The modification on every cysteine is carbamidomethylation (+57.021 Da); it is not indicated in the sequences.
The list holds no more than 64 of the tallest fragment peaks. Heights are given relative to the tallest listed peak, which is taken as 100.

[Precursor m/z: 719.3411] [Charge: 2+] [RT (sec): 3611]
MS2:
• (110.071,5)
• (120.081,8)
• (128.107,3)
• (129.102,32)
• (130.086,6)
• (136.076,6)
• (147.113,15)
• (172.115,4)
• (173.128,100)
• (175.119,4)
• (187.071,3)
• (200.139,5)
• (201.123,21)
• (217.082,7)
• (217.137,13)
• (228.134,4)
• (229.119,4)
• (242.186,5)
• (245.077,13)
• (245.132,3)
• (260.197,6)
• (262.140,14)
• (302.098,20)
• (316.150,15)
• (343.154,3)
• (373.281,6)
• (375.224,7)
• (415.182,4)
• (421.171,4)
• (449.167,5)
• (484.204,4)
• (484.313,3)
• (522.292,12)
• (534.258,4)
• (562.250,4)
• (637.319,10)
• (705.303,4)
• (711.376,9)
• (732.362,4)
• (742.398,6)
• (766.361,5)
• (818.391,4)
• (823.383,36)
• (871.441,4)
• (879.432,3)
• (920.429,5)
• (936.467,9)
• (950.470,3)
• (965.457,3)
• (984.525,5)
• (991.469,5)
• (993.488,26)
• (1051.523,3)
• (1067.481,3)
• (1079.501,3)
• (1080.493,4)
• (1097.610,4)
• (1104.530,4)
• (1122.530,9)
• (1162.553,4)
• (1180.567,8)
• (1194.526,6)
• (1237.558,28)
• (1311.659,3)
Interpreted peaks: 147.113 y1 +K, 262.140 y2 +D, 375.224 y3 +I, 522.292 y4 +F, 637.319 y5 +D, 766.361 y6 +E, 823.383 y7 +G, 936.467 y8 +L, 993.488 y9 +G, 1122.530 y10 +E, 1237.558 y11 +D, 201.123 b2 +SI, 316.150 b3 +D, 129.102 y1-H2O, 130.086 y1-NH3, 1104.530 y10-H2O, 484.204 b5-H2O, 173.128 a2, 187.071 int. EG, 217.082 int. DE-CO, 228.134 int. GLG, 229.119 int. ID, 245.077 int. DE, 302.098 int. DEG, 415.182 int. IDEG, 449.167 int. GEDF, 120.081 immonium F
Likeliest peptide: SIDEGLGEDFIDK
Chance of being right: 99%
Modifications: none
Chemical formula: C62H96N14O25
Monoisotopic mass: 1436.6671 Da
Bonds covered: 11 of 12
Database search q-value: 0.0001
Precursor neutral mass: 1436.668 Da
Order not shown by the fragments: S1-I2
Likely co-fragmented peptide: MLNDFLNDAEEK (2+), giving 245.132 b2, 705.303 y6, 818.391 y7, 965.457 y8, 1194.526 y10

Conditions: The peptides result from digestion with trypsin. Instrument: Orbitrap Exploris 480 (fragmentation by HCD).